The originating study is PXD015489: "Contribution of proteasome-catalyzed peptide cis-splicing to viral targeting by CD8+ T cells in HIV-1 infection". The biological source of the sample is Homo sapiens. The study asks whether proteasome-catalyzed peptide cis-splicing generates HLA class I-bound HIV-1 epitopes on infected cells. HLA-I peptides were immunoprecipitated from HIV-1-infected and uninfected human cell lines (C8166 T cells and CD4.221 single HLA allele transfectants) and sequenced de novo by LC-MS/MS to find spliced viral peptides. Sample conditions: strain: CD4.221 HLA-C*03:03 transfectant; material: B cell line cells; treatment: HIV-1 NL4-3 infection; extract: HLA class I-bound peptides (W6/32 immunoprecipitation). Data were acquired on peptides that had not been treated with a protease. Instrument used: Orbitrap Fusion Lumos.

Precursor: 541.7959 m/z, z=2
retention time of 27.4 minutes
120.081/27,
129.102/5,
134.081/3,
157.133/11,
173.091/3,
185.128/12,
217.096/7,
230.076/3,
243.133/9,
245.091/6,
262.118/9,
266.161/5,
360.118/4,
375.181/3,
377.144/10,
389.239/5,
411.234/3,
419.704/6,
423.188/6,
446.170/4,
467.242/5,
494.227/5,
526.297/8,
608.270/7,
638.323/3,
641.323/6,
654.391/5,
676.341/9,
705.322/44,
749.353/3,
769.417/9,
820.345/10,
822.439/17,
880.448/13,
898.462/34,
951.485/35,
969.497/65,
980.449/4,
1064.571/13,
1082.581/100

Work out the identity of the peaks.
389.239	y3 +KEL
526.297	y4 +H
654.391	y5 +K
769.417	y6 +D
898.462	y7 +E
969.497	y8 +A
185.128	b2 +LA
822.439	b7
951.485	b8 +E
243.133	y2-H2O
880.448	y7-H2O
676.341	b6-H2O
467.242	b8-H2O(2+)
157.133	a2
1082.581	precursor
266.161	internal-KH

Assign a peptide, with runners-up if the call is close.
LAEDKHKEL
Confidence: 0.99
Further peaks fit a co-eluting peptide: FNDPNAKEM(+15.99), charge 2, m/z 541.23; its peaks: b2 262.118, b3 377.144, y3 423.188, y4 494.227, y5 608.270, y6 705.322, y7 820.345